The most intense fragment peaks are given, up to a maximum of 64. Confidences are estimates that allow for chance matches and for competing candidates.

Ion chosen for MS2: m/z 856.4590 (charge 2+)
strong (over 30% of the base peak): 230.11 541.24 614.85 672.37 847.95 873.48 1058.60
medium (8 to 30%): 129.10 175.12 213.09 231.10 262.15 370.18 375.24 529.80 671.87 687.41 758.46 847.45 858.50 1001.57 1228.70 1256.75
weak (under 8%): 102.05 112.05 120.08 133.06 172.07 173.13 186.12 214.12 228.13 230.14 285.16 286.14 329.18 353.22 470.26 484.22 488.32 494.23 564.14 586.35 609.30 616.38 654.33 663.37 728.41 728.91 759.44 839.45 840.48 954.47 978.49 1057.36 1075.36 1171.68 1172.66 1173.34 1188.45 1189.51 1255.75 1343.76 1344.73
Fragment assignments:
- y1 +R, 175.12
- y2 +S, 262.15
- y3 +I, 375.24
- y4 +I, 488.32
- y5 +Q, 616.38
- y6 +A, 687.41
- y7 +A, 758.46
- y8 +D, 873.48
- y9 +K, 1001.57
- y10 +G, 1058.60
- y10²⁺, 529.80
- y11 +L, 1171.68
- y11²⁺, 586.35
- y12 +G, 1228.70
- y12²⁺, 614.85
- y13²⁺ +N, 671.87
- y14²⁺ +L, 728.41
- b3 +C[+39.9949]IL, 370.18
- b4 +N, 484.22
- b5 +G, 541.24
- b6 +L, 654.33
- b8 +GK, 839.45
- b9 +D, 954.47
- y13-NH3²⁺, 663.37
- prec-H2O²⁺, 847.45
- prec-NH3²⁺, 847.95
- int NG, 172.07
- int GK, 186.12
- int LN, 228.13
- int LNG, 285.16
- y14²⁺ 13C, 728.91
Interpretation: C[+39.9949]ILNGLGKDAAQIISR
Match confidence: 75%
Other contenders: none

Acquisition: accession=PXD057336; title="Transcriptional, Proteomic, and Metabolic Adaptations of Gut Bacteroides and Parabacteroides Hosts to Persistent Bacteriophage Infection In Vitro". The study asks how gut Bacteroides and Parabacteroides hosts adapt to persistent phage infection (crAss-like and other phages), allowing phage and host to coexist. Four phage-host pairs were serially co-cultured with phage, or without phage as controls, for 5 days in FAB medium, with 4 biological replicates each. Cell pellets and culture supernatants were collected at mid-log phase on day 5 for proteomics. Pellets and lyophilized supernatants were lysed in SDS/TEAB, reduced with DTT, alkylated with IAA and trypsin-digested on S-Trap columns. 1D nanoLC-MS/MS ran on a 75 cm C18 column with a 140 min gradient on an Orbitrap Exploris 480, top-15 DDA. The digesting enzyme was trypsin. The instrument in this experiment was Orbitrap Exploris 480; ions were fragmented by HCD.